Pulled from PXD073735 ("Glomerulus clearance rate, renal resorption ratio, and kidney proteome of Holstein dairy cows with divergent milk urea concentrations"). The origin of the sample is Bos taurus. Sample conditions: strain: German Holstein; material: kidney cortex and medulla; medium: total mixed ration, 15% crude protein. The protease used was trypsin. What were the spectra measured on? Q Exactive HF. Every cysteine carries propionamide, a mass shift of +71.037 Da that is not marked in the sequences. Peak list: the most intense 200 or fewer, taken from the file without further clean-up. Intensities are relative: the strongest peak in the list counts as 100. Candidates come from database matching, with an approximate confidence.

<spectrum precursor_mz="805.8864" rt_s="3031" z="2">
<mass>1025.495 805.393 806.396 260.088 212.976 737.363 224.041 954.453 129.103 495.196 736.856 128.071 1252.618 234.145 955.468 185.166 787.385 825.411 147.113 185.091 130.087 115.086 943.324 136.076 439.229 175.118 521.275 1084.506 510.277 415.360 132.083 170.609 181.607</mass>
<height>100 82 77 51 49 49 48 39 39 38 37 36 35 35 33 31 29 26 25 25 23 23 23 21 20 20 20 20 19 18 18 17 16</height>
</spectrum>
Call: SGDVNLAESDLAYTR (99%)
Mods: none
Chemical formula: C67H107N19O27
Monoisotopic mass: 1609.7584 Da
Intensity explained: 27%
Backbone bonds with an ion: 7 of 14
Protein: Spermine synthase (SMS, Q3SZA5)
Location: 164-178
Species: Bos taurus
Observed mass: 1609.758 Da
Cleavage: one end was not made by the enzyme
Stretches of unproven order: S1-D3, N5-L6, S9-A12, Y13-T14
Explained peaks:
- 175.12: y1
- 439.23: y3
- 825.41: y7
- 954.45: y8
- 1025.50: y9
- 1252.62: y11
- 260.09: b3
- 136.08: Imm-Y